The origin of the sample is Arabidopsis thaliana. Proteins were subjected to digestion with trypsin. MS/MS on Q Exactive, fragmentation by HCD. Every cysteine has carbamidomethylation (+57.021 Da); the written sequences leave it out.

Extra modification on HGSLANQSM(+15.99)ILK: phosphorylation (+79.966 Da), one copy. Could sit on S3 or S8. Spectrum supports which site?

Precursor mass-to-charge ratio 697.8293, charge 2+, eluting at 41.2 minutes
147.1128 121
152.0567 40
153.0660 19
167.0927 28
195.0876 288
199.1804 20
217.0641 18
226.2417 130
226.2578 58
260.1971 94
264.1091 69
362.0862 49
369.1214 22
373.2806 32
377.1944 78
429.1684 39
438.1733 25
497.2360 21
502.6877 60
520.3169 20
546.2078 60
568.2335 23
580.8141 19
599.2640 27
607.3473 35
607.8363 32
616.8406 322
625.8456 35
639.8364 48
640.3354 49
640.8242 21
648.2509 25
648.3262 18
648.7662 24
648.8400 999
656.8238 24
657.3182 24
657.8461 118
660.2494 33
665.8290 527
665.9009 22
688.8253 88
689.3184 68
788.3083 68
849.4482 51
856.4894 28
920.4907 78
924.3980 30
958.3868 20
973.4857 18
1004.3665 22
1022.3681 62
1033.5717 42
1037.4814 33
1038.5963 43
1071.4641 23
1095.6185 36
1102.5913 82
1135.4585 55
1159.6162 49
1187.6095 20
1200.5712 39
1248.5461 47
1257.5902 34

Ion(s) b5 at 546.2078, b7 at 788.3083 and y8 at 920.4907: match for S3, no match for S8. Site: S3. Peptide: HGS(+79.97)LANQSM(+15.99)ILK.

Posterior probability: 99%
Assignments: 147.11 y1; 167.09 a2; 195.09 b2; 260.20 y2; 264.11 b3-H3PO4; 362.09 b3; 373.28 y3; 377.19 b4-H3PO4; 429.17 b8-H2O(2+); 438.17 b8(2+); 502.69 b9-H2O(2+); 520.32 y4; 546.21 b5; 568.23 b10(2+); 607.35 y5; 648.84 parent-H3PO4(2+); 660.25 b6; 665.83 parent-CH4SO(2+); 688.83 parent-H2O(2+); 689.32 parent-NH3(2+); 788.31 b7; 849.45 y7; 856.49 y8-CH4SO; 920.49 y8; 924.40 b9-H3PO4; 1004.37 b9-H2O; 1022.37 b9; 1033.57 y9; 1037.48 b10-H3PO4; 1071.46 b10-CH4SO; 1102.59 y10-H3PO4; 1135.46 b10; 1159.62 y11-H3PO4; 1200.57 y10; 1248.55 b11; 1257.59 y11